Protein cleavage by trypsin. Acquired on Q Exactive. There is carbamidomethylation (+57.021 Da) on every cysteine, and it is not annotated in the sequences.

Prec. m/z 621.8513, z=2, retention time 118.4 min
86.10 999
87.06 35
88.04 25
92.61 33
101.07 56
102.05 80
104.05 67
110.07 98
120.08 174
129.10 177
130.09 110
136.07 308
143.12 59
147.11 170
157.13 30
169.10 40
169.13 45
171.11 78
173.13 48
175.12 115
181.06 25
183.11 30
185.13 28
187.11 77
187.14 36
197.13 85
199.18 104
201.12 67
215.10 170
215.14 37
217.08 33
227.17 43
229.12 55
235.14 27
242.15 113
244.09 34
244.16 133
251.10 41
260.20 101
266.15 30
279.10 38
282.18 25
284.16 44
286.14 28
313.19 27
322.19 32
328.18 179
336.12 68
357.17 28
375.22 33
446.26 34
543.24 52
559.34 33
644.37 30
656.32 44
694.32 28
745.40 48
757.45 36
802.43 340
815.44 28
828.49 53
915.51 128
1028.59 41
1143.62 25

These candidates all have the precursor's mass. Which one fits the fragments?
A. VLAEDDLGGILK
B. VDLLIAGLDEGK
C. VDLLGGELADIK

C, peptide VDLLGGELADIK. Count the b and y ions that match: 3 for A, 7 for B and 12 for C.

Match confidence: 99%
Fragment annotation:
86.10,imm. L/I
88.04,imm. D
102.05,imm. E
129.10,y1-H2O
130.09,y1-NH3
143.12,internal LG-CO
147.11,y1
157.13,internal LA-CO
171.11,internal LG
185.13,internal LA
187.11,a2
199.18,internal LL-CO
201.12,internal DL-CO
215.10,b2
227.17,internal LL
229.12,internal DL
244.09,internal GGE
260.20,y2
328.18,b3
357.17,internal LGGE
375.22,y3
446.26,y4
559.34,y5
745.40,y7
802.43,y8
915.51,y9
1028.59,y10
1143.62,y11